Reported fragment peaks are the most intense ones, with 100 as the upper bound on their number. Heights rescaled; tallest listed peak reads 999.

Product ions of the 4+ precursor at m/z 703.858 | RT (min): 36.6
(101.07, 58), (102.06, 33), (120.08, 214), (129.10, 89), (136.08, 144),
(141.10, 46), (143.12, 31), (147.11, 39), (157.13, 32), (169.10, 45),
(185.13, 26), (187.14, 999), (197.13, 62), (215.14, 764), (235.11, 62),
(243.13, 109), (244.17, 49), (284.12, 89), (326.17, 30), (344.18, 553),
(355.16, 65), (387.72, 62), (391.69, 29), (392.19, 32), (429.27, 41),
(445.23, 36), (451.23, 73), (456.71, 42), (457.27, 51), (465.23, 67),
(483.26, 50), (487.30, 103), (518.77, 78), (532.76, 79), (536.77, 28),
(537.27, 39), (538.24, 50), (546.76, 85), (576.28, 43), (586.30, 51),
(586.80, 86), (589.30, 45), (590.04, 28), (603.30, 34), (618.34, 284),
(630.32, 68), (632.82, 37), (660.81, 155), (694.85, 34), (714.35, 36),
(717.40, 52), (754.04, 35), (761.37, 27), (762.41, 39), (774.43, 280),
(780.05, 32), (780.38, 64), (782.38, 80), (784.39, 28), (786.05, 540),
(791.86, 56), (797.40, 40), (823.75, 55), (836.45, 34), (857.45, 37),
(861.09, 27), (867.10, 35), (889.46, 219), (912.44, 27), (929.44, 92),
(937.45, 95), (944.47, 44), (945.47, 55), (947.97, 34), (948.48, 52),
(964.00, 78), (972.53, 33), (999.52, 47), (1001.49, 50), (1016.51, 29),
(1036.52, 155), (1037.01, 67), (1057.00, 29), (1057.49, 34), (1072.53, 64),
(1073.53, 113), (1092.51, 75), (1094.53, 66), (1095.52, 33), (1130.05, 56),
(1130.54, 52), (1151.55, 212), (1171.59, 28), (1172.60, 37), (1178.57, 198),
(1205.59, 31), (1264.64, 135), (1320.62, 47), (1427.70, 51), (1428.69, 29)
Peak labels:
mz,ion
101.07,imm Q
102.06,imm E
120.08,imm F
129.10,y_1-18
136.08,imm Y
141.10,internal PA-28
147.11,y_1
169.10,internal PA
187.14,a_2
197.13,b_2-18
215.14,b_2
243.13,internal LE
244.17,y_2
284.12,internal PAD
326.17,b_3-18
344.18,b_3
355.16,internal PADA
387.72,y_7^2
445.23,y_8^2
483.26,internal PADAK
487.30,y_4
518.77,y_9^2
576.28,y_10^2
618.34,y_5
632.82,y_11^2
714.35,y_12^2
717.40,y_6
774.43,y_7
786.05,y_21^3
889.46,y_8
937.45,y_16^2
1001.49,y_17^2
1036.52,y_9
1037.01,y_18^2
1094.53,y_19^2
1130.05,y_20^2
1151.55,y_10
1178.57,y_21^2
1264.64,y_11
1427.70,y_12
Proposed peptide: TLEIPADAKGNQFYLDFDGVMSRPK
Reliability: confident, 99%
Competing matches: -
Elemental formula: C126H194N32O39S
Calculated monoisotopic mass: 2811.3902 Da
Intensity explained: 68%
Cleavages seen: 19 of 24
From protein: Glycoside hydrolase family 2 sugar binding (Amuc_0290, B2UMS6)
Location: 248-272
Protein's organism: Akkermansia muciniphila
Observed mass: 2811.403 Da

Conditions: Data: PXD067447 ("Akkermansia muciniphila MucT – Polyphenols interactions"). Species of origin: Akkermansia muciniphila ATCC BAA-835. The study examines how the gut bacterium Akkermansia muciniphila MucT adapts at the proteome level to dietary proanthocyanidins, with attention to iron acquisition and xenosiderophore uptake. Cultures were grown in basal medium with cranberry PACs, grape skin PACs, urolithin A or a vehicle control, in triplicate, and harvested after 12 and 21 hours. The sample: strain: MucT (ATCC BAA-835); material: cells; medium: basal medium; treatment: vehicle control; time: 21 h. Digest: trypsin. Instrument = Orbitrap Exploris 480; fragmentation = HCD.